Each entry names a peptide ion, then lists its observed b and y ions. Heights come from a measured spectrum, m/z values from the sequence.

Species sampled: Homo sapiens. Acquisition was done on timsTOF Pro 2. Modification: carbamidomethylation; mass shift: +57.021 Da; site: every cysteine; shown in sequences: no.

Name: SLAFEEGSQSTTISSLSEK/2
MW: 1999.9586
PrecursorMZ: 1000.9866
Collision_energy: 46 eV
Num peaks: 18
363.187 16 y3
419.229 25 b4
476.271 76 y4
548.271 99 b5
650.336 24 y6
677.314 79 b6
734.336 37 b7
763.420 78 y7
821.368 81 b8
864.467 40 y8
949.426 39 b9
965.515 44 y9
1052.547 62 y10
1180.606 75 y11
1267.638 67 y12
1324.659 61 y13
1453.702 100 y14
1638.786 27 b16

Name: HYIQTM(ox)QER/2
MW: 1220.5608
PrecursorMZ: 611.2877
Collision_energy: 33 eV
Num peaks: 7
301.130 100 b2
432.220 58 y3
542.272 64 b4
680.303 52 y5
808.362 46 y6
921.446 94 y7
1084.509 34 y8

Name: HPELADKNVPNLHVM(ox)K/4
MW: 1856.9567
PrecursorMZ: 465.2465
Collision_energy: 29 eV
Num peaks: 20
235.119 85 b2
364.162 47 b3
393.217 47 y3
427.731 95 y7++
453.227 68 b8++
477.246 34 b4
502.762 64 b9++
530.276 34 y4
548.283 56 b5
598.334 62 y10++
608.309 100 b11++
643.360 22 y5
663.310 17 b6
664.852 52 b12++
691.366 51 y12++
757.403 35 y6
791.405 23 b7
854.455 53 y7
905.448 8 b8
953.524 42 y8

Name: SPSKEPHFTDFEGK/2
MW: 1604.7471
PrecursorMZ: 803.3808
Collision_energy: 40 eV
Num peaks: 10
400.219 37 b4
480.245 100 y4
529.262 51 b5
595.272 89 y5
696.320 64 y6
843.388 10 y7
980.447 73 y8
1011.489 9 b9
1077.500 50 y9
1402.627 58 b12

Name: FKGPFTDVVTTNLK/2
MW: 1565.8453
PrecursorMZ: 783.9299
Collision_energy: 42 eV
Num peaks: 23
260.197 74 y2
276.171 82 b2
333.192 74 b3
374.240 69 y3
430.245 86 b4
475.287 72 y4
576.335 100 y5
577.313 55 b5
675.404 62 y6
678.361 65 b6
774.472 61 y7
793.388 57 b7
889.499 51 y8
892.456 49 b8
990.547 70 y9
991.525 73 b9
1092.572 94 b10
1137.615 41 y10
1193.620 77 b11
1234.668 46 y11
1291.689 89 y12
1307.663 20 b12
1420.747 46 b13

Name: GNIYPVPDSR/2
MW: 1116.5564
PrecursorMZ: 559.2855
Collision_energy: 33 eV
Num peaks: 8
285.156 35 b3
448.219 39 b4
474.231 43 y4
545.272 33 b5
573.299 11 y5
670.352 100 y6
833.415 29 y7
946.499 29 y8

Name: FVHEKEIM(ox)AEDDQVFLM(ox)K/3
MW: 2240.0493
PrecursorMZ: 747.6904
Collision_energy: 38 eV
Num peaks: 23
294.148 31 y2
384.203 59 b3
513.246 50 b4
551.273 89 b9++
554.301 74 y4
653.369 26 y5
673.308 87 b11++
679.802 76 y11++
730.822 61 b12++
781.428 64 y6
794.851 63 b13++
844.385 69 b14++
864.913 49 y14++
896.455 57 y7
929.434 100 y15++
997.964 41 y16++
1011.482 45 y8
1030.503 45 b8
1047.979 49 b17++
1101.540 66 b9
1140.524 83 y9
1211.561 39 y10
1230.582 8 b10

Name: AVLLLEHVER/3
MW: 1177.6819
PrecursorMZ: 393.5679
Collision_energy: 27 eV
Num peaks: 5
284.197 66 b3
540.289 32 y4
669.331 48 y5
782.416 100 y6
895.500 49 y7

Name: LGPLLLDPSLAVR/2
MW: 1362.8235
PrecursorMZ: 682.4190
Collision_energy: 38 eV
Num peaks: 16
268.166 41 b3
345.224 42 y3
381.250 42 b4
458.309 45 y4
494.334 45 b5
545.341 66 y5
607.418 27 b6
642.393 43 y6
722.445 34 b7
757.420 62 y7
819.497 42 b8
870.504 100 y8
983.588 20 y9
1096.672 37 y10
1193.725 12 y11
1250.747 5 y12

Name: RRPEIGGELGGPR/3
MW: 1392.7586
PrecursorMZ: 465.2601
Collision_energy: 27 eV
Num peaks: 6
386.215 51 y4
448.241 100 b8++
561.804 57 b11++
619.336 70 y12++
742.384 57 y8
1081.564 36 y11

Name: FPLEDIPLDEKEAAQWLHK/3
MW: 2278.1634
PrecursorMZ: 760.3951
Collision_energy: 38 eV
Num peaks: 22
284.172 100 y2
397.256 34 y3
487.255 56 b4
555.806 7 y9++
602.282 31 b5
620.328 69 y10++
711.394 37 y5
715.366 64 b6
782.431 42 y6
782.910 54 y13++
853.468 36 y7
896.965 70 y15++
925.503 51 b8
941.965 64 b16++
961.486 55 y16++
982.510 51 y8
1018.028 93 y17++
1040.530 32 b9
1066.555 7 y18++
1067.036 55 b18++
1564.812 10 y13
1696.843 27 b15